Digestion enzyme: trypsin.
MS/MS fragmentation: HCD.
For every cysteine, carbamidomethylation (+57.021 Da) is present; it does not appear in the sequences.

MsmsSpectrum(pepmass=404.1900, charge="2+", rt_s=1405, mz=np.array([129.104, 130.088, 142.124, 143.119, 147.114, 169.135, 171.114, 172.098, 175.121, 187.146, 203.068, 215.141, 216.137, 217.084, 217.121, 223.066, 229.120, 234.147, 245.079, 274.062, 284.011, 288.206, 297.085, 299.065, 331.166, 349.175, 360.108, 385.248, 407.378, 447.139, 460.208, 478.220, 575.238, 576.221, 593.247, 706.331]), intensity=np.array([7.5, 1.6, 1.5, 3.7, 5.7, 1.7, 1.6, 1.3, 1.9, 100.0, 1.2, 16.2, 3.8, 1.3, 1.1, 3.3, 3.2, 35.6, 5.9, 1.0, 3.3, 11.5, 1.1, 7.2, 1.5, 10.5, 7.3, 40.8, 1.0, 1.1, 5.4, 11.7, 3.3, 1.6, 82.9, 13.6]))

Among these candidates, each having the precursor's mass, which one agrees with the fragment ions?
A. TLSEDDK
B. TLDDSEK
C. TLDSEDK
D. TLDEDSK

Option D, TLDEDSK.

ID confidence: highly likely, 90%
Explained peaks: 129.104 y(1)-H2O | 130.088 y(1)-NH3 | 147.114 y(1) | 187.146 a(2) | 203.068 int(DS) | 215.141 b(2) | 216.137 y(2)-H2O | 217.084 int(DE-CO) | 217.121 y(2)-NH3 | 229.120 int(LD) | 234.147 y(2) | 245.079 int(DE) | 331.166 y(3)-H2O | 349.175 y(3) | 360.108 int(DED) | 447.139 int(DEDS) | 460.208 y(4)-H2O | 478.220 y(4) | 575.238 y(5)-H2O | 576.221 y(5)-NH3 | 593.247 y(5) | 706.331 y(6)